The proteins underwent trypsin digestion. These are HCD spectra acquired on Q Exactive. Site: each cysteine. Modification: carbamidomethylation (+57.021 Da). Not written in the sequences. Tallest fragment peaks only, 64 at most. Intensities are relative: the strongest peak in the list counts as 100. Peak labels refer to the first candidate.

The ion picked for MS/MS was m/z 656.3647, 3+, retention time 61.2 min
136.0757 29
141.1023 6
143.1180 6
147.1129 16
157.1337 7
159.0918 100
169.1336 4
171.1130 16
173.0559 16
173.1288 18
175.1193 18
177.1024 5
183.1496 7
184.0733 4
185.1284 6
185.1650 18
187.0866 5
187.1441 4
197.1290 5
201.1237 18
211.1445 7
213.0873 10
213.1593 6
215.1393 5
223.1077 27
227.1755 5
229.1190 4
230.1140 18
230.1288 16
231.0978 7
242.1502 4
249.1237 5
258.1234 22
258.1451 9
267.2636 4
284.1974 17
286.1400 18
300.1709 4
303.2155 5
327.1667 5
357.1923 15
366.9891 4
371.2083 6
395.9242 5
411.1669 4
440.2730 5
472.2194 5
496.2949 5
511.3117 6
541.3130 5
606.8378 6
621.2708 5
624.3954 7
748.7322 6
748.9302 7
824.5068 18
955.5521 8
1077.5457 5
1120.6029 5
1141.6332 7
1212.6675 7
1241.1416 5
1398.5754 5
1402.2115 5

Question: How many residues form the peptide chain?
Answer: Residues: 17.

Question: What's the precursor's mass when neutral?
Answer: With 1.00728 as the proton mass, (m/z − 1.00728) × 3 = 1966.072 Da.

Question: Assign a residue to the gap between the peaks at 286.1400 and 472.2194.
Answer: The distance between the peaks is 186.0794, which fits the residue mass of tryptophan (W), 186.0793.

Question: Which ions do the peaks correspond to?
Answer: 147.1129 = y1+ +K, 303.2155 = y2+ +R, 440.2730 = y3+ +H, 511.3117 = y4+ +A, 624.3954 = y5+ +L, 824.5068 = y7+ +SI, 955.5521 = y8+ +M, 1141.6332 = y9+ +W, 1212.6675 = y10+ +A, 606.8378 = y10++, 173.0559 = b2+ +DG, 286.1400 = b3+ +L, 472.2194 = b4+ +W, 258.1451 = a3+, 284.1974 = int(AVL), 357.1923 = int(GLW), 371.2083 = int(LWA), 159.0918 = immonium W

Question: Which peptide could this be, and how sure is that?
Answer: DGLWAVLAWMSILAHRK
Conf.: very high

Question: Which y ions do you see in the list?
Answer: y1, y2, y3, y4, y5, y7, y8, y9 and y10.

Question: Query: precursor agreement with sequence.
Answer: Calculated m/z: 656.3610; error: +5.7 ppm.